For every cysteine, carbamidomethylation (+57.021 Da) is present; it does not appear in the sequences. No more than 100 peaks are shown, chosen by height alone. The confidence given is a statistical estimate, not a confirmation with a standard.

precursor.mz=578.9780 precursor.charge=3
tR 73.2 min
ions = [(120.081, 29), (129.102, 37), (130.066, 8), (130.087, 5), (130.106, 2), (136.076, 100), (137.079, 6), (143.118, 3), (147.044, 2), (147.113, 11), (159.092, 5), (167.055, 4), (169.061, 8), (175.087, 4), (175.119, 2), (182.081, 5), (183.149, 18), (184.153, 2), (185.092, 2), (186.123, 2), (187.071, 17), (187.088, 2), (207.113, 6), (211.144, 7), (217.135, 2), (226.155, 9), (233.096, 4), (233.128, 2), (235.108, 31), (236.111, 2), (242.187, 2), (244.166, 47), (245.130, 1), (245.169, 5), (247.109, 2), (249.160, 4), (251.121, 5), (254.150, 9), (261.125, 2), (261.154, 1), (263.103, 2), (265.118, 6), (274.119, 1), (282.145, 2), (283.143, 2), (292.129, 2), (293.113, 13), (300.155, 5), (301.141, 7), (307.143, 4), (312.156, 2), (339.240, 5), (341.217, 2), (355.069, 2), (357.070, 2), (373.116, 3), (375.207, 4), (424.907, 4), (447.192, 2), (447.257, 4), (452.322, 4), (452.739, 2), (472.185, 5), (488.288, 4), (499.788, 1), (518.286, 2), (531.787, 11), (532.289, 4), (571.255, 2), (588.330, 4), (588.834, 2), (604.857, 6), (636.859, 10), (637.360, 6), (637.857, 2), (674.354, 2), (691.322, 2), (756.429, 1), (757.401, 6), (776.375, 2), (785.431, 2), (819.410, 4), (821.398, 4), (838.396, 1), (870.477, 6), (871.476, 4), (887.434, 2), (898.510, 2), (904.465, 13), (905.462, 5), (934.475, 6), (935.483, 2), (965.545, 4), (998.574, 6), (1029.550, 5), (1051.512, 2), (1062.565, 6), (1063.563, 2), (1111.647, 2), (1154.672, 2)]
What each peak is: 147.113: y1; 244.166: y2; 375.207: y3; 488.288: y4; 674.354: y6; 821.398: y7; 934.475: y8; 1062.565: y9; 531.787: y9++; 588.330: y10++; 636.859: y11++; 187.071: b2; 300.155: b3; 129.102: y1-H2O; 130.087: y1-NH3; 226.155: y2-H2O; 870.477: y8-CH4SO; 998.574: y9-CH4SO; 499.788: y9-CH4SO++; 1111.647: y10-CH4SO; 604.857: y11-CH4SO++; 169.061: b2-H2O; 282.145: b3-H2O; 339.240: int PIK; 447.192: int IM[+15.9949]AD; 452.322: int PIKI; 136.076: immonium Y; 130.106: y1-H2O isotope; 137.079: immonium Y isotope; 245.169: y2 isotope; 532.289: y9++ isotope; 588.834: y10++ isotope; 637.360: y11++ isotope; 637.857: y11++ 2nd isotope; 871.476: y8-CH4SO isotope; 935.483: y8 isotope; 1063.563: y9 isotope
Proposed peptides:
1. EGIYPIKIM[+15.9949]ADLMPK 0.99
Molecular formula: C79H131N17O22S2; Theoretical neutral mass: 1733.9096 Da; Share of listed intensity explained: 56%; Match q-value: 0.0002; Neutral mass: 1733.912 Da

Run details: Taxonomy: Dreissena polymorpha. Protease used: trypsin. MS/MS acquired on Q Exactive HF.